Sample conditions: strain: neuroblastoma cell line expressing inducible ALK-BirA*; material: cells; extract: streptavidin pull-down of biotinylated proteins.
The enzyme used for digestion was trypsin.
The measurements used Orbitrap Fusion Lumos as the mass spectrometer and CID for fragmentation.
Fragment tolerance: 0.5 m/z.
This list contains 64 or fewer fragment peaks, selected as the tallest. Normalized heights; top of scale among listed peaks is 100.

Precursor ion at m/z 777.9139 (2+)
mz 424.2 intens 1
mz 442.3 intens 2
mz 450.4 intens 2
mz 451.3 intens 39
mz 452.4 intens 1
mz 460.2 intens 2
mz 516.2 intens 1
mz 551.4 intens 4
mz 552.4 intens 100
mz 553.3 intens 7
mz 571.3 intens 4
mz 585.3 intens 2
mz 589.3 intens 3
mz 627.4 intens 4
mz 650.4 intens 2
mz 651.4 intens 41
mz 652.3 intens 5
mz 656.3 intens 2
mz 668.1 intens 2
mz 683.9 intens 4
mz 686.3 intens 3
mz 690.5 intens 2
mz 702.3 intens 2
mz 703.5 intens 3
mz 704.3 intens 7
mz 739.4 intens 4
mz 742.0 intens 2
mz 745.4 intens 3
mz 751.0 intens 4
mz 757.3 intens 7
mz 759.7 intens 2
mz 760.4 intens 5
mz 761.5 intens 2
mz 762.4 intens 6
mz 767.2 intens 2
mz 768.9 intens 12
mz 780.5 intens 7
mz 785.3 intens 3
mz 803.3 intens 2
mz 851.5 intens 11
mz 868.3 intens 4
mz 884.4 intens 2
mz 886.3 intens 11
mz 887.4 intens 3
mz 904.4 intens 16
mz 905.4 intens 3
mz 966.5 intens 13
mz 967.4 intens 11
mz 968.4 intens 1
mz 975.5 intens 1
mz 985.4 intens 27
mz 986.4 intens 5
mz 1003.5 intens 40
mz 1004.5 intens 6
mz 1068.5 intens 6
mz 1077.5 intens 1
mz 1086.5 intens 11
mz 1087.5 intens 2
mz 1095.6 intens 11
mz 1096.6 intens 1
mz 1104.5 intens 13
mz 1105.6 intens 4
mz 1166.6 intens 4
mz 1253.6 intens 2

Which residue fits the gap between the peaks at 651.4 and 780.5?
With a residue mass of 129.0, glutamate (E) matches the gap of 129.1.

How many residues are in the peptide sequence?
Length: 12 residues.

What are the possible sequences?
TSLSAEDAEVTK[TMTpro] (near certain)

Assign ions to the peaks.
451.3 y1
452.4 y1 13C
460.2 b5
552.4 y2
553.3 y2 13C
571.3 b6-H2O
589.3 b6
627.4 y9^2+
651.4 y3
652.3 y3 13C
683.9 y10^2+
686.3 b7-H2O
704.3 b7
757.3 b8-H2O
762.4 y4-H2O
768.9 precursor-H2O^2+
780.5 y4
851.5 y5
886.3 b9-H2O
887.4 b9-H2O 13C
904.4 b9
905.4 b9 13C
966.5 y6
985.4 b10-H2O
986.4 b10-H2O 13C
1003.5 b10
1004.5 b10 13C
1086.5 b11-H2O
1087.5 b11-H2O 13C
1095.6 y7
1096.6 y7 13C
1104.5 b11
1105.6 b11 13C
1166.6 y8

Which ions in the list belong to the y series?
y1, y2, y3, y4, y5, y6, y7, y8, y9 and y10.

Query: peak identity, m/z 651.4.
At m/z 651.4: y3, corresponding to the last 3 residues (VTK), charge 1+.